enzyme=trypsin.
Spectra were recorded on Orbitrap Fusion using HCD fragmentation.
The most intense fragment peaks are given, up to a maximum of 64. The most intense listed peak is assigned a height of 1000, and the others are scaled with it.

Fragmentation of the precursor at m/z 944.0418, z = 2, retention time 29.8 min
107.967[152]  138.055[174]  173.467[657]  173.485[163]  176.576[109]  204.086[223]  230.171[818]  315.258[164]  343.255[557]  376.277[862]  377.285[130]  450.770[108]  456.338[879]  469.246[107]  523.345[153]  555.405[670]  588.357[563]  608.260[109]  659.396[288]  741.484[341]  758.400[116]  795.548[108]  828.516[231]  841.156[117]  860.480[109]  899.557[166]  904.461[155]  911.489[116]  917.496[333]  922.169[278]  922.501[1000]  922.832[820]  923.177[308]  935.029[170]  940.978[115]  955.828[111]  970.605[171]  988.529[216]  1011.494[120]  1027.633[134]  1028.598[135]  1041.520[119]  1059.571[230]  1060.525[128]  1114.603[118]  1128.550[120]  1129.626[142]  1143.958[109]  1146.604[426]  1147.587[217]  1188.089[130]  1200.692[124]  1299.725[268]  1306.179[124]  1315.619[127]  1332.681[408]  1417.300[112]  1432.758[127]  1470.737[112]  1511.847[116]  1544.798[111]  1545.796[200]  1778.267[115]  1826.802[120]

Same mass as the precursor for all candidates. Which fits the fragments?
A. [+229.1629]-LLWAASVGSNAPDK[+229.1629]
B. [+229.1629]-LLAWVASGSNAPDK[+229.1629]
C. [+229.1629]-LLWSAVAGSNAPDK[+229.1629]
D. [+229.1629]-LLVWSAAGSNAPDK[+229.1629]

D, which is [+229.1629]-LLVWSAAGSNAPDK[+229.1629]. Number of matched b and y ions: 11 for A, 11 for B, 13 for C and 19 for D.

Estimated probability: 99%
Ion assignments: 456.338 -> b2, 376.277 -> y1, 230.171 -> cleaved tag, 555.405 -> b3, 588.357 -> y3, 343.255 -> b1, 1146.604 -> y10, 1332.681 -> y11, 741.484 -> b4, 917.496 -> y7, 659.396 -> y4, 1299.725 -> b11, 828.516 -> b5, 1059.571 -> y9, 988.529 -> y8, 1545.796 -> y13+i, 970.605 -> b7, 935.029 -> p-H2O(2+), 899.557 -> b6, 315.258 -> a1, 1027.633 -> b8, 1544.798 -> y13, 860.480 -> y6